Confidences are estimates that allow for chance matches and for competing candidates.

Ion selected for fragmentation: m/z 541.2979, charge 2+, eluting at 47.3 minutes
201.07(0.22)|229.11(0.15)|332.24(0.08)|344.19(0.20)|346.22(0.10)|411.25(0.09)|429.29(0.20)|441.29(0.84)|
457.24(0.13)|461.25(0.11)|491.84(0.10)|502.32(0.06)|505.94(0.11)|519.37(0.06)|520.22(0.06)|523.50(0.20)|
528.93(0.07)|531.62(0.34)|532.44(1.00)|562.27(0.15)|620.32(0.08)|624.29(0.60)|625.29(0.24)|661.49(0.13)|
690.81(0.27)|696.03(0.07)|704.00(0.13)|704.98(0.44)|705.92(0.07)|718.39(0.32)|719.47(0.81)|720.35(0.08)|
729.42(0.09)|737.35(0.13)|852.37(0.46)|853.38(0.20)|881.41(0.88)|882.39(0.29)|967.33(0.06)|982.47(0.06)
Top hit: VTYGVNTLSK
P(correct): 99%
Mods: none
Formula: C48H80N12O16
Calculated monoisotopic mass: 1080.5815 Da
Error: -0.3 ppm
Share of listed intensity explained: 44%
Backbone bonds with an ion: 5 of 9
Measured neutral mass: 1080.581 Da
Interpreted peaks: 562.27 -> y5, 661.49 -> y6, 718.39 -> y7, 881.41 -> y8, 441.29 -> y8(2+), 982.47 -> y9, 491.84 -> y9(2+), 201.07 -> b2, 520.22 -> b5, 346.22 -> b3-H2O, 502.32 -> b5-H2O, 532.44 -> prec-H2O(2+), 882.39 -> y8 13C

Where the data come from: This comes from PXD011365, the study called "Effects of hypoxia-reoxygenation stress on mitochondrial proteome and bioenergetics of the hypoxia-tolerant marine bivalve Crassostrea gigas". The sample is from Magallana gigas. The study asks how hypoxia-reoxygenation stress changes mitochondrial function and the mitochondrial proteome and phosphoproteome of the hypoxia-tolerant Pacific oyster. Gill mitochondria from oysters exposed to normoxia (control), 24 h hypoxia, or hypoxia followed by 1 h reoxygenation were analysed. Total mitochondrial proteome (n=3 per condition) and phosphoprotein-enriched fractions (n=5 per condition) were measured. Recorded for this sample: material: gill mitochondria; extract: phosphoprotein-enriched mitochondrial proteins. Proteins were digested with trypsin. Fragmentation mode: CID. The fragment scans are low resolution (about ±0.5 m/z).